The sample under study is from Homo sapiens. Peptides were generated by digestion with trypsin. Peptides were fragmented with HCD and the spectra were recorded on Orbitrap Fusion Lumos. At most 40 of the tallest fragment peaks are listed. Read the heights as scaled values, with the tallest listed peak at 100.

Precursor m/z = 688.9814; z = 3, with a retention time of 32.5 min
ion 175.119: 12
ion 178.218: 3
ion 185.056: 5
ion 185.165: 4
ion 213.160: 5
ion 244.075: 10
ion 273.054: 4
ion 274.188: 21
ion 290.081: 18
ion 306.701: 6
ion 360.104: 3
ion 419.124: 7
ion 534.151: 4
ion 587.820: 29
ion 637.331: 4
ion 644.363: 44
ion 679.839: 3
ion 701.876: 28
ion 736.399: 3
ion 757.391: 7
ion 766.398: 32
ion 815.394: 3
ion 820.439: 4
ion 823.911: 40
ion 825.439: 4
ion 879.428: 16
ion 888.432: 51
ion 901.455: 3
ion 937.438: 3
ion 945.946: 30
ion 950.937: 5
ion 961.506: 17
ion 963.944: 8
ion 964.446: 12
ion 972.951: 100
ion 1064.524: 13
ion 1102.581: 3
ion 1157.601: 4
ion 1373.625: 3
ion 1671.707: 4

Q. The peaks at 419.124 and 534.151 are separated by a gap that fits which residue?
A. Taking the difference yields 115.027, in agreement with aspartate (D), residue mass 115.027.

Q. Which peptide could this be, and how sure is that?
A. C[Propionamide]DEDEDIGRPQVFSEVR
Match confidence: 0.90

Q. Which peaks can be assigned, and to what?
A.
m/z 175.119: y1
m/z 274.188: y2
m/z 290.081: b2
m/z 360.104: DED internal
m/z 419.124: b3
m/z 534.151: b4
m/z 587.820: y10++
m/z 637.331: y5
m/z 644.363: y11++
m/z 701.876: y12++
m/z 736.399: y6
m/z 757.391: y13-H2O++
m/z 766.398: y13++
m/z 815.394: y14-NH3++
m/z 823.911: y14++
m/z 879.428: y15-H2O++
m/z 888.432: y15++
m/z 937.438: y16-NH3++
m/z 945.946: y16++
m/z 961.506: y8
m/z 1157.601: y10-NH3